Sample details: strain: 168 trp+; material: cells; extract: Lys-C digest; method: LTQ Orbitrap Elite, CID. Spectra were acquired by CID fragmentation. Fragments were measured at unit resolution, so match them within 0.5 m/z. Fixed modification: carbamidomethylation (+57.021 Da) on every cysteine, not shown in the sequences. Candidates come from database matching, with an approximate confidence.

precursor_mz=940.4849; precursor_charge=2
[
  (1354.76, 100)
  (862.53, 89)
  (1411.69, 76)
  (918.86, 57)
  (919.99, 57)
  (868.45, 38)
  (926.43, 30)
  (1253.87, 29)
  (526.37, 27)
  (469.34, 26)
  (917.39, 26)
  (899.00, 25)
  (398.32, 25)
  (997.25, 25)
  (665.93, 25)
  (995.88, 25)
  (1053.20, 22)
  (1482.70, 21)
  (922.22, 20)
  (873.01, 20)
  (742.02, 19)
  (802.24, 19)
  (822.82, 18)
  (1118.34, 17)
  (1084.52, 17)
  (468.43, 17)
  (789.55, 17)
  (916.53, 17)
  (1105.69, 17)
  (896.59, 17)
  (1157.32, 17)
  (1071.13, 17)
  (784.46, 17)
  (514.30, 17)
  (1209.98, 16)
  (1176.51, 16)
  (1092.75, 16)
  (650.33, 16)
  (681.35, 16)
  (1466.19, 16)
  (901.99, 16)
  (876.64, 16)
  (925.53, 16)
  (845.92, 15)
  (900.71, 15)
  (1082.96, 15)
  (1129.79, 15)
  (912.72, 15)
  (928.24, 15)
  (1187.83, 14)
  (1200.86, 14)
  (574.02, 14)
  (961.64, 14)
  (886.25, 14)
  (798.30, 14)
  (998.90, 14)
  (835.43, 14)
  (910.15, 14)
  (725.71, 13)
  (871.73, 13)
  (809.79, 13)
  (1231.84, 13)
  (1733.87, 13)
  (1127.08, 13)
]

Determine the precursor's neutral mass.
1878.955 Da, which is the difference m/z − 1.00728 multiplied by 2.

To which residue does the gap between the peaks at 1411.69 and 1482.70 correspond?
The residue mass of alanine (A) is 71.04, which matches the gap of 71.01.

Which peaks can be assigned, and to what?
y6 at 650.33 | y8 at 868.45 | y12 at 1354.76 | y13 at 1411.69 | y14 at 1482.70 | y14++ at 742.02 | y17++ at 862.53 | b4 at 398.32 | b5 at 469.34 | b6 at 526.37 | b17 at 1733.87

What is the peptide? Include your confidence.
[Carbamyl]-IGAIAGPLFEAFM[Oxidation]EGAVK
Posterior probability: 85%
Other candidates: something else, probability 15%

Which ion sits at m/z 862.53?
The ion observed at m/z 862.53 is y17++. It represents the last 17 residues (GAIAGPLFEAFMEGAVK), charge 2+.

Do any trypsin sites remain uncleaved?
It has none.

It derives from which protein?
Acetyl-coenzyme A synthetase (acsA, P39062), residues 122 to 139.

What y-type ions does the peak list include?
y6, y8, y12, y13, y14 and y17.